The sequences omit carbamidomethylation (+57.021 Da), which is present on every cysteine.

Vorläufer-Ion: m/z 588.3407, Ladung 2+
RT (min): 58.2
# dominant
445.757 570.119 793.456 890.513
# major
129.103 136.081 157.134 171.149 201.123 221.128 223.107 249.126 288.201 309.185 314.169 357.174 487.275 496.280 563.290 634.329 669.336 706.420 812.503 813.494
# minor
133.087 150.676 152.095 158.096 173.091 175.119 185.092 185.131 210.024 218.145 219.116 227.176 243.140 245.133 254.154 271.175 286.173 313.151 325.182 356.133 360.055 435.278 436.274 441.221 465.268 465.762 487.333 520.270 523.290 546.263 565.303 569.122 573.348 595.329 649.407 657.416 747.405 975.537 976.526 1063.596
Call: LATPSGTIFLR (confidence 99%)
Modified residues: none | Molecular formula: C54H90N14O15 | Calculated mass: 1174.6710 Da | Precursor error: -3.5 ppm | Matched intensity: 34% | Cleavages seen: 8 of 10 | From protein: PH domain-containing protein (CHLRE_16g653700v5, A0A2K3CT15) | Residues: 332-342 | Order taken from the database: L1-A2, T7-I8
Fragment annotation: a2 = 157.134, y1 = 175.119, b2 = 185.131, y2-17 = 271.175, b3 = 286.173, y2 = 288.201, internal ATPS = 357.174, y3 = 435.278, y8^2 = 445.757, y9-18^2 = 487.275, y9^2 = 496.280, y10-17^2 = 523.290, y5 = 649.407, y6 = 706.420, y7 = 793.456, y8 = 890.513

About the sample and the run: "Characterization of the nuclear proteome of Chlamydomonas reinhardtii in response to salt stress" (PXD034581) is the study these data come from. The specimen is from Chlamydomonas reinhardtii. Sample details: strain: CC-503 cw92 mt+; material: cells; extract: nuclear proteins; medium: TAP medium; time: 24 h. Proteins were digested with trypsin. Which instrument? maXis.